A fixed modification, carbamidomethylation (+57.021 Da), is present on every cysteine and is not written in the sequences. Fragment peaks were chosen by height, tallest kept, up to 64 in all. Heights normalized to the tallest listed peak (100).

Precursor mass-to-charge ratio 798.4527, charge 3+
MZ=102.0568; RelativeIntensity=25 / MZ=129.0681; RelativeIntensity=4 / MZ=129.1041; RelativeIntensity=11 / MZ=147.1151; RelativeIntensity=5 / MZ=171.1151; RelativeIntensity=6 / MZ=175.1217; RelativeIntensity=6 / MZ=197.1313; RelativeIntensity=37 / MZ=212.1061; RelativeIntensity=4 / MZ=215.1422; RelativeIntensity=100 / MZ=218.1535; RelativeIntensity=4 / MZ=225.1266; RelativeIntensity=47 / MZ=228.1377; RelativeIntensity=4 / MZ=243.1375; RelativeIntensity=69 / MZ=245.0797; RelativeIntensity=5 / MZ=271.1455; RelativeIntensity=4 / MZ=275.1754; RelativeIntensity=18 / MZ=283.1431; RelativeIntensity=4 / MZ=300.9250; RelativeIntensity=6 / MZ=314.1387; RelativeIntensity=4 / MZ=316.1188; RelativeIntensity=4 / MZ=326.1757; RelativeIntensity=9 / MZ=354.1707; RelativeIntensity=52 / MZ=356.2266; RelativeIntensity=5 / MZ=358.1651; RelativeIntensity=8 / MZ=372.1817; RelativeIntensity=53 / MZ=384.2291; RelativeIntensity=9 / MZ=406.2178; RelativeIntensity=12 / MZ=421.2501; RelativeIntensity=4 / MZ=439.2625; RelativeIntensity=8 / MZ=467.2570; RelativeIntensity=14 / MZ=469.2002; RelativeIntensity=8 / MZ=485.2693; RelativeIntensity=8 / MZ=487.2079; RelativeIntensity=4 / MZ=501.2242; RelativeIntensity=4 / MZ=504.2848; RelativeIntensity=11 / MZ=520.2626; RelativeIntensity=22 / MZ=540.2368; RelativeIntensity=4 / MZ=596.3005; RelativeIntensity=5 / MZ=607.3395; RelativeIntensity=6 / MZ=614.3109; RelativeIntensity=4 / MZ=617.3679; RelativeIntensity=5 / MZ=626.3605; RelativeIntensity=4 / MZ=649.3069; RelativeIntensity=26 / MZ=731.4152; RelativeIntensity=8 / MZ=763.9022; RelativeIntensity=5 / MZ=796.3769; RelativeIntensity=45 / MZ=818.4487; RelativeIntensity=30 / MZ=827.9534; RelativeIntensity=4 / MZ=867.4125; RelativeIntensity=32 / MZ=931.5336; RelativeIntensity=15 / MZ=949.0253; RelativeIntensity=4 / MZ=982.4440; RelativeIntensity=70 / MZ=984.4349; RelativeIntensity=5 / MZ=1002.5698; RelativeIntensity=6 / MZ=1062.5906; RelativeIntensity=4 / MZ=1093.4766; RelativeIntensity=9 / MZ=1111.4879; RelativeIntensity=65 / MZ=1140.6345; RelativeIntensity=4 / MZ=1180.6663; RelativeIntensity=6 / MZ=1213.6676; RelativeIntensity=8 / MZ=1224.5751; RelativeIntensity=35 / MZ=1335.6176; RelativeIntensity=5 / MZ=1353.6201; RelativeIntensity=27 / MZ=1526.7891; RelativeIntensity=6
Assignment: IGVNLELKPTDPNALSNITLDR [0.90]
PTMs: none
Elemental formula: C104H177N29O35
Share of listed intensity explained: 16%
Bond coverage: 16 of 21
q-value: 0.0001
Residues the ladder does not order: P9-D11, P12-N13, T19-D21
Matched peaks: y1 at 175.1217, y4 at 504.2848, y5 at 617.3679, y6 at 731.4152, y7 at 818.4487, y8 at 931.5336, y9 at 1002.5698, y11 at 1213.6676, y11++ at 607.3395, y14 at 1526.7891, y14++ at 763.9022, y15++ at 827.9534, y17++ at 949.0253, y19++ at 1062.5906, y21++ at 1140.6345, b2 at 171.1151, b4 at 384.2291, b6 at 626.3605, b11 at 1180.6663, E immonium at 102.0568

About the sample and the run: Conditions of this sample: material: bacterial cells; medium: meat simulation medium; time: exponential growth phase. Digestion enzyme: trypsin. Instrument and fragmentation method: Q Exactive HF-X, HCD.